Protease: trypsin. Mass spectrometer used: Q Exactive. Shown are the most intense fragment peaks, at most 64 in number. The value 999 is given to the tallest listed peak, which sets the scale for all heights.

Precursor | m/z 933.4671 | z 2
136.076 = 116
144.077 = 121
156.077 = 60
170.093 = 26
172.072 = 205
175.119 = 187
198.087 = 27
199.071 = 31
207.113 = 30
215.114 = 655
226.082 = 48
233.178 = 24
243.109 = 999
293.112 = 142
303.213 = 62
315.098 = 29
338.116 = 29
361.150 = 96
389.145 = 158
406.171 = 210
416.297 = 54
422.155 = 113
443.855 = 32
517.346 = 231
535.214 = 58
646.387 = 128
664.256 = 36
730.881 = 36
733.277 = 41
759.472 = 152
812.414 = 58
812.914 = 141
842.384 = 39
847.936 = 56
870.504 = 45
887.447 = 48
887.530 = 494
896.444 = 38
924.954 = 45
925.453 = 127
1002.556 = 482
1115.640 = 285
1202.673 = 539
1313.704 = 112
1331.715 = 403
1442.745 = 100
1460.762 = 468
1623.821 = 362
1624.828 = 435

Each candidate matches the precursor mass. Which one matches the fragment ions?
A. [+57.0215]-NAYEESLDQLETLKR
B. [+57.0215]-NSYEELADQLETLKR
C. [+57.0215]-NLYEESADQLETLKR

A ([+57.0215]-NAYEESLDQLETLKR). b and y ions matched: 21 for A, 10 for B and 10 for C.

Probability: 0.85
Ion assignments:
| m/z | ion |
|---|---|
| 175.119 | y1 |
| 303.213 | y2 |
| 416.297 | y3 |
| 517.346 | y4 |
| 646.387 | y5 |
| 759.472 | y6 |
| 887.530 | y7 |
| 1002.556 | y8 |
| 1115.640 | y9 |
| 1202.673 | y10 |
| 1331.715 | y11 |
| 1460.762 | y12 |
| 730.881 | y12++ |
| 1623.821 | y13 |
| 812.414 | y13++ |
| 847.936 | y14++ |
| 172.072 | b1 |
| 243.109 | b2 |
| 406.171 | b3 |
| 535.214 | b4 |
| 664.256 | b5 |
| 870.504 | y7-NH3 |
| 1313.704 | y11-H2O |
| 1442.745 | y12-H2O |
| 226.082 | b2-NH3 |
| 389.145 | b3-NH3 |
| 733.277 | b6-H2O |
| 144.077 | a1 |
| 215.114 | a2 |
| 924.954 | parent-NH3++ |
| 293.112 | YE internal |
| 422.155 | YEE internal |
| 136.076 | imm(Y) |
| 1624.828 | y13 isotope |